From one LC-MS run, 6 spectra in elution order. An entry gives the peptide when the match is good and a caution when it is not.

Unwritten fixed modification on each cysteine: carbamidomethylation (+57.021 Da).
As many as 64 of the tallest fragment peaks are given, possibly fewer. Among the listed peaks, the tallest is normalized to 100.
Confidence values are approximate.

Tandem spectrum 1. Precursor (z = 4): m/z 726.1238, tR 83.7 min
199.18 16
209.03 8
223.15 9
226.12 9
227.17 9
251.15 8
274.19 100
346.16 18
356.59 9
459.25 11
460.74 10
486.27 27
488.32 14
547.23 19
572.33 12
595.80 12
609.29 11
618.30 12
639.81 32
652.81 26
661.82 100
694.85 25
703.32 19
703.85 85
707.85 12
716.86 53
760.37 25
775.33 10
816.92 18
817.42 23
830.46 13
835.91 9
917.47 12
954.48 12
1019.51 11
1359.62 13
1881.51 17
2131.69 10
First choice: AHHILYQGFSLLTANRDVFTEPDVR with an M+2 precursor, probability 85%
Mods: none | Elemental formula: C131H199N37O38 | Monoisotopic mass: 2898.4777 Da | Matched intensity: 29%
Peak identities:
274.19 y2+
486.27 y4+
760.37 y13++
816.92 y14++
346.16 b3+
459.25 b4+
572.33 b5+
460.74 b8++
817.42 y14++ isotope

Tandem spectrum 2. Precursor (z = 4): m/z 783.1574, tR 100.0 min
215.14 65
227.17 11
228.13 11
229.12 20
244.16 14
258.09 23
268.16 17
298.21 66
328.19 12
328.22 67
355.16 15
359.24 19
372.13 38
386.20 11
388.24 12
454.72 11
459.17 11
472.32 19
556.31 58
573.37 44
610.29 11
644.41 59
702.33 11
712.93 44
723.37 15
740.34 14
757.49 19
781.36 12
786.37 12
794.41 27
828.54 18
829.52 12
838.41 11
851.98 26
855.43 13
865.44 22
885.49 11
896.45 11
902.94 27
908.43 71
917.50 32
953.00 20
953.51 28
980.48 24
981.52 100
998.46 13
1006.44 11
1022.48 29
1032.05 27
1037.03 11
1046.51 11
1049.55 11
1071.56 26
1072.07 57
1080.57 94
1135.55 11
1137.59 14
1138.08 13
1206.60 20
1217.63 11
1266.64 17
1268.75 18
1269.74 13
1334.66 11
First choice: AIIVNSPCNPTGAMYDRPTLEAIATLALR with an M+1 precursor, probability 90%
Mods: only the fixed ones | Elemental formula: C136H226N38O42S2 | Monoisotopic mass: 3127.6158 Da | Matched intensity: 57%
Peak identities:
359.24 y3+
472.32 y4+
573.37 y5+
644.41 y6+
757.49 y7+
828.54 y8+
1268.75 y12+
712.93 y13++
851.98 y15++
917.50 y16++
953.00 y17++
981.52 y18++
1032.05 y19++
1080.57 y20++
1137.59 y21++
298.21 b3+
855.43 b8+
1071.56 y20-H2O++
1072.07 y20-NH3++
838.41 b8-NH3+
1206.60 b12-H2O+
215.14 int TL
227.17 int II
258.09 int PC
372.13 int PCN
459.17 int NSPC
953.51 y17++ isotope

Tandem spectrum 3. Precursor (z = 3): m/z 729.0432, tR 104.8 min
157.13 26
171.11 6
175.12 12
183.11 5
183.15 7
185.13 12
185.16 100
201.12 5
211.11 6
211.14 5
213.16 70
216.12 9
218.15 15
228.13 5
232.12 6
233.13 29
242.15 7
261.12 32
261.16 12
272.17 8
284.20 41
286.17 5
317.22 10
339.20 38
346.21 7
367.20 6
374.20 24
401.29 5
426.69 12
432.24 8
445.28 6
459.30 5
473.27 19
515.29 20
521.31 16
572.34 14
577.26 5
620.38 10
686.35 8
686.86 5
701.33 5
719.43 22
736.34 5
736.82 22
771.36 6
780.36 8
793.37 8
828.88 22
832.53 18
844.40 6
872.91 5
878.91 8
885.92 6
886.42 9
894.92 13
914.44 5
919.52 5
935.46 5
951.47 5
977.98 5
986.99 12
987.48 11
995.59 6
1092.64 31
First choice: VIAITGGSDMIGILNFLDVAK and a calcium ion in place of two protons (+37.947 Da), position not fixed by the fragments, probability 40%
Peak identities:
218.15 y2+
317.22 y3+
432.24 y4+
919.52 y8+
844.40 y16++
894.92 y17++
951.47 y18++
986.99 y19++
213.16 b2+
284.20 b3+
201.12 y2-NH3+
885.92 y17-H2O++
886.42 y17-NH3++
977.98 y19-H2O++
185.16 a2+
286.17 int AIT

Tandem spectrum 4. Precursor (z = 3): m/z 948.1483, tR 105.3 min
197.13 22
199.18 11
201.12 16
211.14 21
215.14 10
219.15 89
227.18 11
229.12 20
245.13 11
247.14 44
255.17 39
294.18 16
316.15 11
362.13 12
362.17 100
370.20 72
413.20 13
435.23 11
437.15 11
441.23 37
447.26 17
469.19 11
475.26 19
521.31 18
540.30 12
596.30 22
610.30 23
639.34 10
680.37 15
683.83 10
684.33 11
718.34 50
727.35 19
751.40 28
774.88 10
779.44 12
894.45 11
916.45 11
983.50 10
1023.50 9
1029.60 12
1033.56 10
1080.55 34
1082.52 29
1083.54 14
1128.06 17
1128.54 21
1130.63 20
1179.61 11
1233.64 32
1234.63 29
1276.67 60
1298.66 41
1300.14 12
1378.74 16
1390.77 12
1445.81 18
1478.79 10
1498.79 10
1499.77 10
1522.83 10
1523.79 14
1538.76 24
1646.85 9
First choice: no peptide assigned

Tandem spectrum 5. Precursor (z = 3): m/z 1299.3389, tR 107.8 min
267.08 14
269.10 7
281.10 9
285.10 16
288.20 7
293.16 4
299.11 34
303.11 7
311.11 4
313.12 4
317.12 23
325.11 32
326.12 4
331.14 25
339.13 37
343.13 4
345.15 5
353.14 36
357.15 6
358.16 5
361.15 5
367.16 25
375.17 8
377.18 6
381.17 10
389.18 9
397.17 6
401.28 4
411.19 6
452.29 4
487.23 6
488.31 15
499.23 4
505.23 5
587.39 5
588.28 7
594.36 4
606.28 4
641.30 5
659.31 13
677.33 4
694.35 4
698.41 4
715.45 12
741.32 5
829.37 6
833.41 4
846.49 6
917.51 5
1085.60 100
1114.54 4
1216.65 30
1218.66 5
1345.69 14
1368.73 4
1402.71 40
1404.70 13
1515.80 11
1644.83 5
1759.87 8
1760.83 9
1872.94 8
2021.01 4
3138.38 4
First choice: GAFTGATASTP(+15.99)GLIAAAAGGTLFLDELGEMPAAMQVSLLR with an M+3 precursor, probability 90%
Mods: oxidation on P11 | Elemental formula: C171H278N44O55S2 | Monoisotopic mass: 3891.9751 Da | Matched intensity: 44%
Peak identities:
288.20 y2+
401.28 y3+
488.31 y4+
587.39 y5+
715.45 y6+
846.49 y7+
917.51 y8+
1085.60 y10+
1216.65 y11+
1345.69 y12+
1402.71 y13+
1515.80 y14+
1644.83 y15+
1759.87 y16+
1872.94 y17+
377.18 b4+
505.23 b6+
606.28 b7+
677.33 b8+
2021.01 b23+
698.41 y6-NH3+
487.23 b6-H2O+
588.28 b7-H2O+
659.31 b8-H2O+
499.23 int PAAMQ

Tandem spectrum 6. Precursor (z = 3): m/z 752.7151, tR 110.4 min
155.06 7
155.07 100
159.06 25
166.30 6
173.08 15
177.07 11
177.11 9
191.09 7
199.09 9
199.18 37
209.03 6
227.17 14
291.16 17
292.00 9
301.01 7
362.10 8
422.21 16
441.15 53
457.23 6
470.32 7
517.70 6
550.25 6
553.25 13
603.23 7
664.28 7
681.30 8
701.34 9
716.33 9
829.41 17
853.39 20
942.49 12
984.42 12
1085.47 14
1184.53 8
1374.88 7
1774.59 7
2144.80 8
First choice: LIDDM(+15.99)LQLIVTMTAQMMGSK with an M+1 precursor, probability 45%; LIDDMLQLIVTM(+15.99)TAQMMGSK with an M+1 precursor, probability 40%
Peak identities, assuming the first:
291.16 y3+
422.21 y4+
553.25 y5+
681.30 y6+
853.39 y8+
984.42 y9+
1085.47 y10+
1184.53 y11+
227.17 b2+
457.23 b4+
664.28 y6-NH3+
199.18 a2+

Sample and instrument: Sample species: Nitrospira moscoviensis. Experimental condition: run type: fraction series; strain: M-1; genome: NZ_CP011801.1; material: cells; medium: NOB mineral salts medium with nitrite; setting: membrane bioreactor, steady state; extract: soluble protein fraction, high pH reversed-phase fractionated; fraction: high pH fraction 8. Enzyme: trypsin. Instrument | Q Exactive.